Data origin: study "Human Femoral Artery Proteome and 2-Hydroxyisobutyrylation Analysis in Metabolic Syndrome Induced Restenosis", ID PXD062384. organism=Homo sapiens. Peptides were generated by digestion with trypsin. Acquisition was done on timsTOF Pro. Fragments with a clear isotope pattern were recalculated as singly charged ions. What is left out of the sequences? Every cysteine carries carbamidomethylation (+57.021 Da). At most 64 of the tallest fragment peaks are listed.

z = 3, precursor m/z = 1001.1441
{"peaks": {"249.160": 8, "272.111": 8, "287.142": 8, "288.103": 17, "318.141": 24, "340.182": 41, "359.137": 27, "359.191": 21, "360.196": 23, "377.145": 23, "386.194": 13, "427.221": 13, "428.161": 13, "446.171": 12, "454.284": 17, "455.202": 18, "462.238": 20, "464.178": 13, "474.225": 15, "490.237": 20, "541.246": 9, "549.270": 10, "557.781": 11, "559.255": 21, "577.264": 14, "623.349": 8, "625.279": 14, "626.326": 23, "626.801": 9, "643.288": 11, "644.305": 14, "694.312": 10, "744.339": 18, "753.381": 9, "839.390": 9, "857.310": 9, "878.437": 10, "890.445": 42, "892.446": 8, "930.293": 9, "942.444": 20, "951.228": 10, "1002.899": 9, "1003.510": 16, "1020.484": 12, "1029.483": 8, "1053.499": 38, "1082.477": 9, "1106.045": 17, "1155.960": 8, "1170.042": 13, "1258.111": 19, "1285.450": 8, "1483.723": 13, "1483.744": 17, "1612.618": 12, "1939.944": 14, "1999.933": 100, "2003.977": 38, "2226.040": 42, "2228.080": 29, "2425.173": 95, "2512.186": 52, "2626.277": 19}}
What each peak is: {"b3-18": 288.103, "b4-18": 359.137, "internal-SSAI": 359.191, "b4": 377.145, "internal-PEIS": 427.221, "y4": 454.284, "a5": 462.238, "b5": 490.237, "a6": 549.270, "b6-18": 559.255, "b6": 577.264, "y8": 890.445, "y9": 1053.499, "y13": 1483.723, "y22": 2425.173, "y23": 2512.186}
Putative peptide: MSSAISPTPEISSETPGYIYSSN[+0.9840]FHAVK, 0.85
Modified residues: deamidation on N23
Formula: C133H201N31O46S
Bond coverage: 7 of 27
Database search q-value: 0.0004
Protein: Isoform 4 of Sorbin and SH3 domain-containing protein 1 (SORBS1, Q9BX66-4)
Location: 341-368
Taxon: Homo sapiens